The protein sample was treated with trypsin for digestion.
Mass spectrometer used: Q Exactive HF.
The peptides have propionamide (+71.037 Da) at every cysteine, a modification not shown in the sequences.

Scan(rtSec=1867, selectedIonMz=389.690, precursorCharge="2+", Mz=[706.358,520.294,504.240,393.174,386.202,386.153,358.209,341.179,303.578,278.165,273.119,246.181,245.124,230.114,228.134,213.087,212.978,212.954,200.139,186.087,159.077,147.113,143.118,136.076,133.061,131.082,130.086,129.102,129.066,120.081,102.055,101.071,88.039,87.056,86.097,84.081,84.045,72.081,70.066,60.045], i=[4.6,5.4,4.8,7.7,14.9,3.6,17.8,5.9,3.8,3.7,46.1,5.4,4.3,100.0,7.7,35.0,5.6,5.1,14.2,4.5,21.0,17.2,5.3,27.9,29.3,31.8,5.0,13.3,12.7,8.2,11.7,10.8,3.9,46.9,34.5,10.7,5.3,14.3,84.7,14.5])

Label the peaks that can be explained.
133.061 [y1]; 230.114 [y2]; 393.174 [y3]; 159.077 [b2]; 273.119 [b3]; 386.202 [b4]; 213.087 [y2-NH3]; 60.045 [a1]; 131.082 [a2]; 245.124 [a3]; 358.209 [a4]; 186.087 [internal-AN]; 200.139 [internal-NI-CO]; 228.134 [internal-NI]; 70.066 [Imm-P]; 86.097 [Imm-L/I]; 87.056 [Imm-N]; 136.076 [Imm-Y]

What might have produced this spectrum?
SANIYPN, probable

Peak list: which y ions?
y1, y2 and y3.

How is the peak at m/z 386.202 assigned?
m/z 386.202: b4, the first 4 residues (SANI), charge 1+.